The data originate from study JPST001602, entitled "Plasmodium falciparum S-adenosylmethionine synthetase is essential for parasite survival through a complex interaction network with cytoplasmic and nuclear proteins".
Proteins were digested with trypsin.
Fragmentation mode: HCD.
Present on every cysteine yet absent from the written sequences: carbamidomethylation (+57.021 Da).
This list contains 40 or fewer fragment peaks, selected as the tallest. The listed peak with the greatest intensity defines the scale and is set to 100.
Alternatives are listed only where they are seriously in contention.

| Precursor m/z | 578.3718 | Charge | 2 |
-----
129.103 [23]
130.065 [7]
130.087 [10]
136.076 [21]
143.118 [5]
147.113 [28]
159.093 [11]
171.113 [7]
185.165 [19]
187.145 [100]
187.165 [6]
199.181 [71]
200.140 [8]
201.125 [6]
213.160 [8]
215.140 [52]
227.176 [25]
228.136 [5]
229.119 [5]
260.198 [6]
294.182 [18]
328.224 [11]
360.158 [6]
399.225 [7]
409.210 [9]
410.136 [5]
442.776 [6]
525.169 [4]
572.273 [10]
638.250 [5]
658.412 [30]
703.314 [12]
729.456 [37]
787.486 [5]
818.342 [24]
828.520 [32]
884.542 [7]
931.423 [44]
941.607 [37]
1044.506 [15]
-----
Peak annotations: 147.113 [y1]; 260.198 [y2]; 658.412 [y6]; 729.456 [y7]; 828.520 [y8]; 941.607 [y9]; 215.140 [b2]; 328.224 [b3]; 129.103 [y1-H2O]; 130.087 [y1-NH3]; 187.145 [a2]; 143.118 [int VA-CO]; 171.113 [int VA]; 185.165 [int IV-CO]; 201.125 [int SL]; 213.160 [int IV]; 399.225 [int PTSL]
Interpretation: TIIVAPTSLLK, secure, 99%
Mods: none | Calculated mass: 1154.7275 Da | Precursor mass error: +1.4 ppm | Intensity explained: 56% | Residues the ladder does not order: T1-I2, P6-L9
Probable second peptide in the scan: ILIDMYDFK/2 at m/z 579.30, with 227.176 [b2]; 294.182 [y2]; 409.210 [y3]; 572.273 [y4]; 703.314 [y5]; 818.342 [y6]; 931.423 [y7]; 1044.506 [y8]